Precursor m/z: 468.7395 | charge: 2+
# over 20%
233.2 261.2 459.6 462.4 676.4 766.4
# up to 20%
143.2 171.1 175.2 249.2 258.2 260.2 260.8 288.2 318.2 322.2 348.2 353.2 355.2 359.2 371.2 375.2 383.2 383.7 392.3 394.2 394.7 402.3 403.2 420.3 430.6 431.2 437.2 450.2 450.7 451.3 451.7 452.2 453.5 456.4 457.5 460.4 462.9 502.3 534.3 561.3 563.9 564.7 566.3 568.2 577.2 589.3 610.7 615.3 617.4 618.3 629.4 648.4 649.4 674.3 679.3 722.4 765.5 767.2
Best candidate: AVSIEDFR
Certainty: 98%
Alternative assignments: none in contention
Modifications: none
Elemental formula: C41H65N11O14
Matched intensity: 36%
Bonds covered: 6 of 7
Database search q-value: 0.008
Source protein: SH3 domain-containing protein (AB1Y20_015036, A0AB34K077)
Measured neutral mass: 935.464 Da
Residues whose order the peaks leave open: A1-V2
Peaks accounted for: 143.2 -> a2; 171.1 -> b2; 175.2 -> y1; 258.2 -> b3; 322.2 -> y2; 353.2 -> b4-H2O; 371.2 -> b4; 383.7 -> y6²⁺; 437.2 -> y3; 459.6 -> precursor-H2O²⁺; 566.3 -> y4; 615.3 -> b6; 679.3 -> y5; 766.4 -> y6; 767.2 -> y6 iso1

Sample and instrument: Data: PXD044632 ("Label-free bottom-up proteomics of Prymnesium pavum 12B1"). Source species: Prymnesium parvum. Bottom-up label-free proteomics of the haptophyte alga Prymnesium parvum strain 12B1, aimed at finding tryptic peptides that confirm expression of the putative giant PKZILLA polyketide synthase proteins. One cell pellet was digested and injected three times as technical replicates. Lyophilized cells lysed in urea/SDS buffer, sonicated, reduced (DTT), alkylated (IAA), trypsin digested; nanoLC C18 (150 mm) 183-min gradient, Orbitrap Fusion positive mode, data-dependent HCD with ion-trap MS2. Sample conditions: strain: 12B1; material: lyophilized cell pellet; extract: tryptic peptides (urea/SDS lysate). enzyme=trypsin. Acquired on Orbitrap Fusion with CID. Fragment masses are of low resolution, good to about 0.5 m/z.